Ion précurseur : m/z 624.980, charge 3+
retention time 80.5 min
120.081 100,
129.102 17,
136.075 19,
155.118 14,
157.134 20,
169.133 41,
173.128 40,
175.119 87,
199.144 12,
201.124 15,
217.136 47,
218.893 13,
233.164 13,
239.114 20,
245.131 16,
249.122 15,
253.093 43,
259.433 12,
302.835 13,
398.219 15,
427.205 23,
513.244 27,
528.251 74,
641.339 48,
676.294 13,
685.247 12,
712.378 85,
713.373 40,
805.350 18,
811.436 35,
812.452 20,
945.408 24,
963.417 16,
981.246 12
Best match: FLHDYEGTVVAITHDR
ID confidence: high, 99%
Modifications: none; Backbone bonds with an ion: 10 of 15; Protein: Energy-dependent translational throttle protein EttA (ettA, B4EY48); Position in protein: 204-219; Measured neutral mass: 1871.918 Da; Order not fixed by the main ion series: F1-H3, Y5-E6, G7-T8, H14-D15
Matched peaks:
- y1, 175.119
- y3, 427.205
- y4, 528.251
- y5, 641.339
- y6, 712.378
- y7, 811.436
- b3, 398.219
- b4, 513.244
- b6, 805.350
- b8, 963.417
- b8-H2O, 945.408
- a2, 233.164
- internal TV-CO, 173.128
- internal VV, 199.144
- internal TV, 201.124
- internal TH, 239.114
- internal HD, 253.093
- imm. F, 120.081
- imm. Y, 136.075

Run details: Organisms in this study: Candida albicans and Proteus mirabilis HI4320. Peptides were produced with trypsin as the protease. Measured on Q Exactive HF.